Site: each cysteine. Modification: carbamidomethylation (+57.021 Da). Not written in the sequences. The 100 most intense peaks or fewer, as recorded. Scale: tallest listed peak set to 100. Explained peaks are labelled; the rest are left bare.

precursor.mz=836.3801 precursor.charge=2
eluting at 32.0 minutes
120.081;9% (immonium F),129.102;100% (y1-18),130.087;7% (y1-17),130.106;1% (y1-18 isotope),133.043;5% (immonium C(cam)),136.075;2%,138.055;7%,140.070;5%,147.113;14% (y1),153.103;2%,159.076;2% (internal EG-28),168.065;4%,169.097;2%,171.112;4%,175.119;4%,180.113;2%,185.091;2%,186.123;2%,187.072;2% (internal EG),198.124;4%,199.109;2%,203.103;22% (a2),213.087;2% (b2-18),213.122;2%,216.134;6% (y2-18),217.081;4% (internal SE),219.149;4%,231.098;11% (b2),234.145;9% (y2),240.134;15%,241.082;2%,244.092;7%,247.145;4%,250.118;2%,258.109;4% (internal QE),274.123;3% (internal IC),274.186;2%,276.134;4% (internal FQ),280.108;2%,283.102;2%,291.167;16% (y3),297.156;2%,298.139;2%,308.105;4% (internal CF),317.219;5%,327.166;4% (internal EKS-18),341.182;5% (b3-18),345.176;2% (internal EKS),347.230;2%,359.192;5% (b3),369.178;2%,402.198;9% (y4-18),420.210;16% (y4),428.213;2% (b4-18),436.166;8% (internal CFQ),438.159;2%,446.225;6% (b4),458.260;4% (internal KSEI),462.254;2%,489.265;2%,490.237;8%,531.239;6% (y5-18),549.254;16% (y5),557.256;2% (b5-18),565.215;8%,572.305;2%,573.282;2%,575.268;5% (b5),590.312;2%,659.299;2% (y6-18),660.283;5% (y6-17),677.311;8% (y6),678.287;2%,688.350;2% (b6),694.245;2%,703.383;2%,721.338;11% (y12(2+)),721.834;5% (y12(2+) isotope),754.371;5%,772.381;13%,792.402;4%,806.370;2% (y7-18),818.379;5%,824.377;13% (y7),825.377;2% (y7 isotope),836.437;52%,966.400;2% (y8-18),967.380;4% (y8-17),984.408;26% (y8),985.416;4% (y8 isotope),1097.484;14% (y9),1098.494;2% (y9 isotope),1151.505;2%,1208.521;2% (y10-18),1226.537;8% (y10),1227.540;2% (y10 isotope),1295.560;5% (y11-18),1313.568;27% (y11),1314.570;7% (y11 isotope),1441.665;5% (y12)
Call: TEKSEICFQEEGSK
Certainty: 0.99
Modified residues: only the fixed ones
Elemental formula: C69H110N18O28S
Calculated mass: 1670.7458 Da
Error: -0.1 ppm
Matched intensity: 69%
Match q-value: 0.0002
Observed mass: 1670.746 Da
Residues whose order the peaks leave open: T1-E2

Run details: enzyme=trypsin. Measured on Q Exactive.